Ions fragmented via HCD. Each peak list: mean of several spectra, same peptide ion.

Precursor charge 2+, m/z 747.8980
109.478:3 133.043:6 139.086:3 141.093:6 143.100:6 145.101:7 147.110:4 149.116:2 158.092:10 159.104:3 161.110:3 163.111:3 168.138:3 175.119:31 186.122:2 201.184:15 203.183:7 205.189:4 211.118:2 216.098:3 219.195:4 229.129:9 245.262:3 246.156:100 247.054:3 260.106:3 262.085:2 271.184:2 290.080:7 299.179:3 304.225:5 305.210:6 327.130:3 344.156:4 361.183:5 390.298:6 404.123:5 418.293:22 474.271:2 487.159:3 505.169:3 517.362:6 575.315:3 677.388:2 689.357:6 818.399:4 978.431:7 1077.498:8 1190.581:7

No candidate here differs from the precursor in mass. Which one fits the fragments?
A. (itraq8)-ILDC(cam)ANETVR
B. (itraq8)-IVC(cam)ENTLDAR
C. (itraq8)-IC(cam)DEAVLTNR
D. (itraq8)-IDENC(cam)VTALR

(itraq8)-IVC(cam)ENTLDAR, labeled B. Matched fragment ions of the b and y series: 4 for A, 12 for B, 3 for C and 3 for D.

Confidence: almost certain, 99%
Assignments: 175.119 [y1+]; 246.156 [y2+]; 361.183 [y3+]; 474.271 [y4+]; 575.315 [y5+]; 689.357 [y6+]; 818.399 [y7+]; 978.431 [y8+]; 1077.498 [y9+]; 418.293 [b1+]; 517.362 [b2+]; 677.388 [b3+]; 158.092 [y1-NH3+]; 229.129 [y2-NH3+]; 344.156 [y3-NH3+]; 390.298 [a1+]; 216.098 [internal NT]; 260.106 [internal VC(cam)]; 262.085 [internal C(cam)E-CO]; 290.080 [internal C(cam)E]; 404.123 [internal C(cam)EN]; 505.169 [internal C(cam)ENT]; 133.043 [imm C(cam)]; 305.210 [cleaved tag]